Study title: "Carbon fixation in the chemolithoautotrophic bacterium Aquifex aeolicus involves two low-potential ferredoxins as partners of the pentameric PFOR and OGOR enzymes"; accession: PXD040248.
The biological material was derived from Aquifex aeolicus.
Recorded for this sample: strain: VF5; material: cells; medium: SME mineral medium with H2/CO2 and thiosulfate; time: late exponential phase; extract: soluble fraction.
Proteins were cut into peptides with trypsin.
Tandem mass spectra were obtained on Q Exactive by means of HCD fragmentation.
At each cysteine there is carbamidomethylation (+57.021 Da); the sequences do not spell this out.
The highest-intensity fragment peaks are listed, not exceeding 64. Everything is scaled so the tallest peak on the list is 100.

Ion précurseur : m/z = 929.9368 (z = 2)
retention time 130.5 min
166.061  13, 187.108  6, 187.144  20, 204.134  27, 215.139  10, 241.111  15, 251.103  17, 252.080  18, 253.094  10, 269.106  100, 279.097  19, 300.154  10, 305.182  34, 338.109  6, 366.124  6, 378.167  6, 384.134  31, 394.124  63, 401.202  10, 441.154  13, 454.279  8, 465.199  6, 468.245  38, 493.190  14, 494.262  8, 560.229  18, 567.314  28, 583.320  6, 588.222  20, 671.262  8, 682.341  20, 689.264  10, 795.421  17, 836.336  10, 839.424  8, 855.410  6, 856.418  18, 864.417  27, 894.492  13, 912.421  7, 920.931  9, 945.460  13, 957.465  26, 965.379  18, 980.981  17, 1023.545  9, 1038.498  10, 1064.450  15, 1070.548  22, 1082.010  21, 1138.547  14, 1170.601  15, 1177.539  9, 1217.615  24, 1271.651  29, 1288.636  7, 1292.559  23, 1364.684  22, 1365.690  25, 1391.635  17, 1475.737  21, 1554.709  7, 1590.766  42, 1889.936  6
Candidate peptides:
1. MHDGFTFEVLDVYTGK [confident, 99%]
Mods: none
Elemental formula: C85H123N19O26S
Calculated mass: 1857.8607 Da
Precursor mass error: -0.9 ppm
Bond coverage: 14 of 15
Organism: Aquifex aeolicus
Precursor neutral mass: 1857.859 Da
Residues the ladder does not order: G15-K16
Ions assigned:
166.061  13 ?, 187.108  6 y2-NH3, 187.144  20 ?, 204.134  27 y2, 215.139  10 ?, 241.111  15 a2, 251.103  17 ?, 252.080  18 ?, 253.094  10 int HD, 269.106  100 b2, 279.097  19 ?, 300.154  10 ?, 305.182  34 y3, 338.109  6 ?, 366.124  6 b3-H2O, 378.167  6 int TFE, 384.134  31 b3, 394.124  63 ?, 401.202  10 ?, 441.154  13 b4, 454.279  8 ?, 465.199  6 ?, 468.245  38 y4, 493.190  14 ?, 494.262  8 ?, 560.229  18 a5, 567.314  28 y5, 583.320  6 ?, 588.222  20 b5, 671.262  8 b6-H2O, 682.341  20 y6, 689.264  10 b6, 795.421  17 y7, 836.336  10 b7, 839.424  8 ?, 855.410  6 y15-H2O^2, 856.418  18 ?, 864.417  27 y15^2, 894.492  13 y8, 912.421  7 ?, 920.931  9 prec-H2O^2, 945.460  13 ?, 957.465  26 ?, 965.379  18 b8, 980.981  17 ?, 1023.545  9 ?, 1038.498  10 ?, 1064.450  15 b9, 1070.548  22 ?, 1082.010  21 ?, 1138.547  14 ?, 1170.601  15 y10, 1177.539  9 b10, 1217.615  24 ?, 1271.651  29 y11, 1288.636  7 ?, 1292.559  23 b11, 1364.684  22 ?, 1365.690  25 ?, 1391.635  17 b12, 1475.737  21 y13, 1554.709  7 ?, 1590.766  42 y14, 1889.936  6 ?